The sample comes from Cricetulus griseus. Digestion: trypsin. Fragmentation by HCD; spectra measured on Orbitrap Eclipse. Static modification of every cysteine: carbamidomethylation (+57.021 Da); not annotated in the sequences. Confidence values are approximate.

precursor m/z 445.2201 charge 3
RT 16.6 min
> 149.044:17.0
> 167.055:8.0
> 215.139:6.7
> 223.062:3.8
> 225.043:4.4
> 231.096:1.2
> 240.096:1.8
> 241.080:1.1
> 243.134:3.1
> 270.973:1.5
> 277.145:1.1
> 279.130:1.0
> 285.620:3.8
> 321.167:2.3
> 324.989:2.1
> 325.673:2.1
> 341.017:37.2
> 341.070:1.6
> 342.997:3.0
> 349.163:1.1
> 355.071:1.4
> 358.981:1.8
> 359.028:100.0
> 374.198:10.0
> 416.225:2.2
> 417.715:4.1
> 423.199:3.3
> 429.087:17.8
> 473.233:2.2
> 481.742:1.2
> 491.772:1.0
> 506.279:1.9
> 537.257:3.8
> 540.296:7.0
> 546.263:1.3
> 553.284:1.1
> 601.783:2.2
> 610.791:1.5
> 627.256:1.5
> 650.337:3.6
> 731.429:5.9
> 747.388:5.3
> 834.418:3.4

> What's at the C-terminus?
The residue is arginine (R).

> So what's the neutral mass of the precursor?
A neutral mass of 1332.638 Da follows from (m/z − 1.00728) × 3.

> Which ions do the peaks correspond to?
| m/z | ion |
|---|---|
| 416.225 | y4 |
| 553.284 | y5 |
| 277.145 | y5 2+ |
| 650.337 | y6 |
| 325.673 | y6 2+ |
| 747.388 | y7 |
| 374.198 | y7 2+ |
| 834.418 | y8 |
| 417.715 | y8 2+ |
| 481.742 | y9 2+ |
| 546.263 | y10 2+ |
| 610.791 | y11 2+ |
| 243.134 | b2 |
| 473.233 | y9-NH3 2+ |
| 537.257 | y10-H2O 2+ |
| 601.783 | y11-H2O 2+ |
| 215.139 | a2 |

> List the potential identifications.
LEEQSPPHGSPR (confidence 99%)

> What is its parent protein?
Evolutionarily conserved signaling intermediate in Toll pathway, mitochondrial (Ecsit, A0A9J7GY04), residues 442 to 453.